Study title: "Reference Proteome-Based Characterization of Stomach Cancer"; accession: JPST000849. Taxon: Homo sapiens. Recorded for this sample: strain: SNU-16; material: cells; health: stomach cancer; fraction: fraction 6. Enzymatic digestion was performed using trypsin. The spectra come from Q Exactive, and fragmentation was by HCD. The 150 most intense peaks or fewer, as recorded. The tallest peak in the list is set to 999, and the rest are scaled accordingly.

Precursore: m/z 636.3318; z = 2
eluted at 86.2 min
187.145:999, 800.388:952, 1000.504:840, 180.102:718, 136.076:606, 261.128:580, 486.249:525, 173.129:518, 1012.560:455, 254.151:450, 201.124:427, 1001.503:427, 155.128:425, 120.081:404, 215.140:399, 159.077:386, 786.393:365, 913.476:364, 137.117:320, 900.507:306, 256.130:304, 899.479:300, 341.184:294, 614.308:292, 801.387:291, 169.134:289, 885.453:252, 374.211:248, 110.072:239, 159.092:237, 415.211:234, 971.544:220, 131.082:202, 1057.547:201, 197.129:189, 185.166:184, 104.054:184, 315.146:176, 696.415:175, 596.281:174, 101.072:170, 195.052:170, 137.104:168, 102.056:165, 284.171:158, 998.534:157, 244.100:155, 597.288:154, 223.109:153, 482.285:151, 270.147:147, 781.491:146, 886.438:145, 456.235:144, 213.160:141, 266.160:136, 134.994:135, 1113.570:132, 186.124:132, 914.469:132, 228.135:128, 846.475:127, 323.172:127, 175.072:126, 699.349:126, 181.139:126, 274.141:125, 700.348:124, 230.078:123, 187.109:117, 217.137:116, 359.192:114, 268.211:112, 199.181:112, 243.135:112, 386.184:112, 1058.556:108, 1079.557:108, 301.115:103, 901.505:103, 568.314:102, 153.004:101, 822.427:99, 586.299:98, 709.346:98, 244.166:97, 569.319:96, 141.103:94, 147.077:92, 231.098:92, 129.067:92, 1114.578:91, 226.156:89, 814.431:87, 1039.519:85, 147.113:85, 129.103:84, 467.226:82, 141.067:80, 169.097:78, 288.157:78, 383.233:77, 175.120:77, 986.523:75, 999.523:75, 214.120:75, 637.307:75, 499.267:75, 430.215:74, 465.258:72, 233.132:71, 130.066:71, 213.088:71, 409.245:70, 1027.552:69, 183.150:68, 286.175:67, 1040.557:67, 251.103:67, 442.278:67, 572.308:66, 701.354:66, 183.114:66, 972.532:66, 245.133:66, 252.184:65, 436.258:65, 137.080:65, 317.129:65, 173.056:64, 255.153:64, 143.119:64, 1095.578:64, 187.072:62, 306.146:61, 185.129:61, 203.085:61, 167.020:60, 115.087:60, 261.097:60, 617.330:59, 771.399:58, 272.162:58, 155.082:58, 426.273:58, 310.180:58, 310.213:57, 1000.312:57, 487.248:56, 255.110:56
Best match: ASLSLWQAMEK(+8) (very high, 99%)
Calculated mass: 1270.6471 Da
Share of listed intensity explained: 31%
Cleavages seen: 9 of 10
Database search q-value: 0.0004
Protein match: Epiplakin (EPPK1, P58107)
Precursor neutral mass: 1270.649 Da
Annotation:
800.388 y6
1000.504 y8
486.249 y4
254.151 b3-H2O
1001.503 y8 iso1
155.128 y1
159.077 b2
913.476 y7
137.117 y1-H2O
341.184 b4-H2O
614.308 y5
801.387 y6 iso1
159.092 W immonium
415.211 y3
131.082 a2
104.054 M immonium
101.072 Q immonium
102.056 E immonium
284.171 y2
270.147 internal SLS-H2O
266.160 y2-H2O
359.192 b4
386.184 internal WQA
244.166 a3
141.067 b2-H2O
288.157 internal SLS
499.267 internal LWQA
255.153 b3-H2O iso1
1095.578 y9-H2O
272.162 b3
487.248 y4 iso1